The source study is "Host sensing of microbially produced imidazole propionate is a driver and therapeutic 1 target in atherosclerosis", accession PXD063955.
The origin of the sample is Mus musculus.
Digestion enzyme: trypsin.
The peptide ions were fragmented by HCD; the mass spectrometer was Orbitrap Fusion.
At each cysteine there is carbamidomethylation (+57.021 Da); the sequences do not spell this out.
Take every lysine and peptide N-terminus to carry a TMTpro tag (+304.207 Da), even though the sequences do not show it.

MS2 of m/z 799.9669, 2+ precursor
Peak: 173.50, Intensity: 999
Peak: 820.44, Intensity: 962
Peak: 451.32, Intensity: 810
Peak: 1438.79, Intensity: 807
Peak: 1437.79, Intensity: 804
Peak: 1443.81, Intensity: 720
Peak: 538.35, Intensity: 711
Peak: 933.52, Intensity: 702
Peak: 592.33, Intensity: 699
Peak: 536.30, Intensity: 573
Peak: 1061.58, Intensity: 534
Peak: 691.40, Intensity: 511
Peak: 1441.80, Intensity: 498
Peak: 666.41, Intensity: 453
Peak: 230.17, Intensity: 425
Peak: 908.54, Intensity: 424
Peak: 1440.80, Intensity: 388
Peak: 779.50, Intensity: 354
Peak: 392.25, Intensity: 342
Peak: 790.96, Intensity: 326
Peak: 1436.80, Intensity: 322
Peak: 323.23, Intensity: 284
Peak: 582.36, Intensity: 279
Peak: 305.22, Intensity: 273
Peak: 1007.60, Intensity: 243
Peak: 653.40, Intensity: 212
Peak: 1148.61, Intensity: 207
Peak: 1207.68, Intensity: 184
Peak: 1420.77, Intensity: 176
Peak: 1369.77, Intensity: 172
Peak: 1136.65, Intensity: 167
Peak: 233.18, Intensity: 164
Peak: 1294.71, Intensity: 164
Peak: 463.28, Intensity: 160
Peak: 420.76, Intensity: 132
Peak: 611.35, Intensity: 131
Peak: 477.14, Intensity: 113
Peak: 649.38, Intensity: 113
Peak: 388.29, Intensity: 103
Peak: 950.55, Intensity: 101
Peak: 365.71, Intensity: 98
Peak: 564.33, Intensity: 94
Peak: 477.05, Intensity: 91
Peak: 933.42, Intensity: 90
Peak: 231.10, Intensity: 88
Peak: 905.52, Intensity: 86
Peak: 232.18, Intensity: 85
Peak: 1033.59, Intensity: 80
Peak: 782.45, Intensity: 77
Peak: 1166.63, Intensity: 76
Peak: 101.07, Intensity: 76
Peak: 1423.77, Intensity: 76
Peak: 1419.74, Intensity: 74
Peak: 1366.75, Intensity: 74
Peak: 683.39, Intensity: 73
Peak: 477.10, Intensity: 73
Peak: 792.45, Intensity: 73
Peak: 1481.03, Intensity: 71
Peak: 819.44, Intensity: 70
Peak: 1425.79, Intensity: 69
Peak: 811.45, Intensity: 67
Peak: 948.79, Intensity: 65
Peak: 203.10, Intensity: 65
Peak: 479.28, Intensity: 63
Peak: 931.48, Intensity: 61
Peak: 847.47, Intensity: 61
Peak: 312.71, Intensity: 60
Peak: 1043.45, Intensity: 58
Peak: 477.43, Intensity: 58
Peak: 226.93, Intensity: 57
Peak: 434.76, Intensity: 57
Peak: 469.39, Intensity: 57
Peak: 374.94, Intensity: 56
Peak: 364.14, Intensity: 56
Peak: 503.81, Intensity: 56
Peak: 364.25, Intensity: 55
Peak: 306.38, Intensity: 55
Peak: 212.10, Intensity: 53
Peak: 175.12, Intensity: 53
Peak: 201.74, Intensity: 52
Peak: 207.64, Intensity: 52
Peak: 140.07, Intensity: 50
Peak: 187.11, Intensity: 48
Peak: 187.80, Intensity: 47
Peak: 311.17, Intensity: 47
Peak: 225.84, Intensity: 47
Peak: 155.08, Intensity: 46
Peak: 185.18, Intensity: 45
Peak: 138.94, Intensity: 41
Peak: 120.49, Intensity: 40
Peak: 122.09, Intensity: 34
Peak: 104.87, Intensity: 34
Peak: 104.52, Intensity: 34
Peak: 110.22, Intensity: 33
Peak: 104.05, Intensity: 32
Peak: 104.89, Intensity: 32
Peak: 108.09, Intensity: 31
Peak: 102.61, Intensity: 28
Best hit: SAEVELQSK (high)
Modifications: only the fixed ones; Chemical formula: C57[13C]14H121N13[15N]4O23; Theoretical neutral mass: 1597.9172 Da; Precursor error: +1.3 ppm; Explained intensity: 45%; Cleavages seen: 8 of 8; Source protein: Plectin (Plec, Q9QXS1); Location: 1718-1726
Fragment matches:
820.44  b5
451.32  y1
538.35  y2
933.52  b6
592.33  b3
1061.58  b7
691.40  b4
666.41  y3
908.54  y5
779.50  y4
392.25  b1
790.96  precursor-H2O^2
305.22  intact tag
1007.60  y6
1148.61  b8
1207.68  y8
1136.65  y7
463.28  b2
649.38  y3-NH3
564.33  a3
905.52  a6
1033.59  a7
101.07  imm. Q
792.45  a5
364.25  a1